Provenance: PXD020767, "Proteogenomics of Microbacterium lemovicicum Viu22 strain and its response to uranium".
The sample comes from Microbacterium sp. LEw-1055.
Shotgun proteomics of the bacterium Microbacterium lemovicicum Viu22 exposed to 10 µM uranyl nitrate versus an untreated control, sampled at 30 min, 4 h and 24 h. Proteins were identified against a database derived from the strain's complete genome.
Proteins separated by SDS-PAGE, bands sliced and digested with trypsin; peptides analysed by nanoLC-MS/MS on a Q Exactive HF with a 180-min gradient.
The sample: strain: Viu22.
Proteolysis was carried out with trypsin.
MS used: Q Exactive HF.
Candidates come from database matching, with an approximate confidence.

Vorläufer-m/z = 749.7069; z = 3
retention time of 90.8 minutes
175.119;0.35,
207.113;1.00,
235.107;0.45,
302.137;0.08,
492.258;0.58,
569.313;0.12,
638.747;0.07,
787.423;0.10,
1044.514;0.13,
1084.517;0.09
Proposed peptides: {"YAESDVLGPTAVQEFAGLSHR": "90%"}
Mods: none | Molecular formula: C99H151N27O33 | Bonds covered: 5 of 20 | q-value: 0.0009 | Precursor neutral mass: 2246.099 Da
What each peak is: 175.12 y(1), 569.31 y(5), 787.42 y(7), 1044.51 y(9), 235.11 b(2), 207.11 a(2), 302.14 internal SDV